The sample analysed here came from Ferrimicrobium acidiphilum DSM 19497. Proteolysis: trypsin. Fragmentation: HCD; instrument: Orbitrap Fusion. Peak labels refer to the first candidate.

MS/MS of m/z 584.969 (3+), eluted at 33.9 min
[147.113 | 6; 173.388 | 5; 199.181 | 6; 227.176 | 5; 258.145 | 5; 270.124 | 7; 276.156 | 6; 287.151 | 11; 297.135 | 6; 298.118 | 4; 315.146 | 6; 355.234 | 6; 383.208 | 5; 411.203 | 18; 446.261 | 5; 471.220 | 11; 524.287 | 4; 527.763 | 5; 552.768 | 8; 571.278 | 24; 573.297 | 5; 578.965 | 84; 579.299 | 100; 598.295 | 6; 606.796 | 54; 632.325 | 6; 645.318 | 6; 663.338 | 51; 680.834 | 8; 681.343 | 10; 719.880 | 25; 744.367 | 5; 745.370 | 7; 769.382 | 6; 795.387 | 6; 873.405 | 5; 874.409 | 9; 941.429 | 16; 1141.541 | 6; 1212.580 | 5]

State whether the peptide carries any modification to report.
No.

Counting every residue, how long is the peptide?
It has 16 residues.

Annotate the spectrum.
* 579.299 = prec-NH3+++
* 578.965 = prec-H2O+++
* 606.796 = y12++
* 663.338 = y13++
* 719.880 = y14++
* 571.278 = y11++
* 411.203 = b3-NH3
* 941.429 = y9
* 471.220 = y9++
* 287.151 = a2
* 680.834 = b13-H2O++
* 769.382 = y7
* 645.318 = b12-H2O++
* 632.325 = y6
* 147.113 = y1
* 315.146 = b2
* 297.135 = b2-H2O
* 276.156 = y2
* 795.387 = b15-NH3++
* 199.181 = internal IL-CO
* 1141.541 = y11
* 527.763 = y10++
* 446.261 = y4
* 1212.580 = y12
* 258.145 = y2-H2O
* 227.176 = internal IL
* 524.287 = b4-NH3
* 298.118 = b2-NH3

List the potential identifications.
QWILASLGDHADAVEK
Reliability: high

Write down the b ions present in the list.
b2.

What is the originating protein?
Glucose-6-phosphate isomerase (pgi, A0A0D8FXW8), residues 228 to 243.